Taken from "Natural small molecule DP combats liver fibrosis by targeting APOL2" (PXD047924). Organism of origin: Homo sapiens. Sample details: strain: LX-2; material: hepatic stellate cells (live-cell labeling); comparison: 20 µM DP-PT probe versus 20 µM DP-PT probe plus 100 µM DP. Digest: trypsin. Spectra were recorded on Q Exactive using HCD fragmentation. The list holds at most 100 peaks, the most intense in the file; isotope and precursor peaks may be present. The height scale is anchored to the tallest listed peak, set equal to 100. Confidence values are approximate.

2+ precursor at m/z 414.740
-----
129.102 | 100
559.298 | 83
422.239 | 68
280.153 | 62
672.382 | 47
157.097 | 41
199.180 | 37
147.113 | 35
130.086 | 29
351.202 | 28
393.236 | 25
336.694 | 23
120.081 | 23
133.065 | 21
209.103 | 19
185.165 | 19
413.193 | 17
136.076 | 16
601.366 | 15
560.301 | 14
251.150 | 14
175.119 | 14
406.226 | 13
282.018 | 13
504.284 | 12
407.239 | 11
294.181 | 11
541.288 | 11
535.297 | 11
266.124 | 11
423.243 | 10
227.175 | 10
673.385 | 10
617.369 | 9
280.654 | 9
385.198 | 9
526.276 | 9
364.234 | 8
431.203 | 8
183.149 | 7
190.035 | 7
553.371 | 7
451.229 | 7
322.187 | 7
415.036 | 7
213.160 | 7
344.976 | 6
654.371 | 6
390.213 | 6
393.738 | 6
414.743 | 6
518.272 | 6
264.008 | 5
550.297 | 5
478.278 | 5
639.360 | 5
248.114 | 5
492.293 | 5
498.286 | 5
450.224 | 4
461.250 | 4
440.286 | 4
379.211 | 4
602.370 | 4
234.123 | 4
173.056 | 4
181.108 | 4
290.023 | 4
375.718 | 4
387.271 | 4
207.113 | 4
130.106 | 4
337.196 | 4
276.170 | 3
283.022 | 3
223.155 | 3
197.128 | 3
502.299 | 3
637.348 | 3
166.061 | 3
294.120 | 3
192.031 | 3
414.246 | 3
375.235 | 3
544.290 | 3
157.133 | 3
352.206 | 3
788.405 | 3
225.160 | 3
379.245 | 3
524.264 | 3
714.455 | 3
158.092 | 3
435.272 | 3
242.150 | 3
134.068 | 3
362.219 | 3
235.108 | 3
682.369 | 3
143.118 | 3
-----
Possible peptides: {"[Carbamyl]-LLHAGFK": 0.90}
Mods: carbamylation on the N-terminus
Formula: C39H61N11O9
Intensity explained: 63%
Backbone bonds with an ion: 6 of 6
Measured neutral mass: 827.465 Da
Fragment assignments:
* 147.113 = y1
* 294.181 = y2
* 351.202 = y3
* 422.239 = y4
* 559.298 = y5
* 280.153 = y5 2+
* 672.382 = y6
* 336.694 = y6 2+
* 157.097 = b1
* 407.239 = b3
* 478.278 = b4
* 535.297 = b5
* 682.369 = b6
* 130.086 = y1-NH3
* 276.170 = y2-H2O
* 129.102 = a1
* 379.245 = a3
* 654.371 = a6
* 406.226 = prec-NH3 2+
* 414.743 = prec 2+
* 181.108 = internal HA-CO
* 209.103 = internal HA
* 223.155 = internal LH-CO
* 251.150 = internal LH
* 266.124 = internal HAG
* 322.187 = internal LHA
* 379.211 = internal LHAG
* 413.193 = internal HAGF
* 120.081 = F immonium
* 130.106 = a1 isotope
* 280.654 = y5 2+ isotope
* 337.196 = y6 2+ isotope
* 352.206 = y3 isotope
* 423.243 = y4 isotope
* 560.301 = y5 isotope
* 673.385 = y6 isotope